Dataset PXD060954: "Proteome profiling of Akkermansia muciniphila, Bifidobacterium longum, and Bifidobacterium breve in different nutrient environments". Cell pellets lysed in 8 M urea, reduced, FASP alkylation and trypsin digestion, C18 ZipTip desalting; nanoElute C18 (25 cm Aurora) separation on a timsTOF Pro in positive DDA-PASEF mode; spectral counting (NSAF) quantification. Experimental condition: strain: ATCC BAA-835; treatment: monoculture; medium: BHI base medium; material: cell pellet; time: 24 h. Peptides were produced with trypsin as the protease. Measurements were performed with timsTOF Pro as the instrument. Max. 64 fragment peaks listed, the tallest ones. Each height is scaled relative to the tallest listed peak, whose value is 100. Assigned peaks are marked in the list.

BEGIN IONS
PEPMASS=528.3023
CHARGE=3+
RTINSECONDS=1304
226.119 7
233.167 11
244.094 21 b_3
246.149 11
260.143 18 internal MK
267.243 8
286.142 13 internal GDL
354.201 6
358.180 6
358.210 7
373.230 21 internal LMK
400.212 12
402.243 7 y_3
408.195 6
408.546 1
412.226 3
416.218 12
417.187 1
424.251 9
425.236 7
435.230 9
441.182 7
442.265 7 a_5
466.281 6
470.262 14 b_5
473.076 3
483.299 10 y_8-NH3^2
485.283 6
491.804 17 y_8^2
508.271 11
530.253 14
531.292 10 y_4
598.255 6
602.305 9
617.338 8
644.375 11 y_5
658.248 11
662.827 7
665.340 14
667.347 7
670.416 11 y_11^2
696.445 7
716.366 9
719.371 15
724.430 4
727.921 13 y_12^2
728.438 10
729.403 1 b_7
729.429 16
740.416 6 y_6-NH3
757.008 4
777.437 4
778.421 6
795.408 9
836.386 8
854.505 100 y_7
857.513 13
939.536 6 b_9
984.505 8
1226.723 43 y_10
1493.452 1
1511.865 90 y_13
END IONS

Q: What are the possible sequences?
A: AGDLLMKPLLENLR
Estimated confidence: 99%

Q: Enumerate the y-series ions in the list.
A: y3, y4, y5, y7, y8, y10, y11, y12 and y13.

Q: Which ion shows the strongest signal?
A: It is y_7 at m/z 854.505: the last 7 residues (PLLENLR), charge 1+.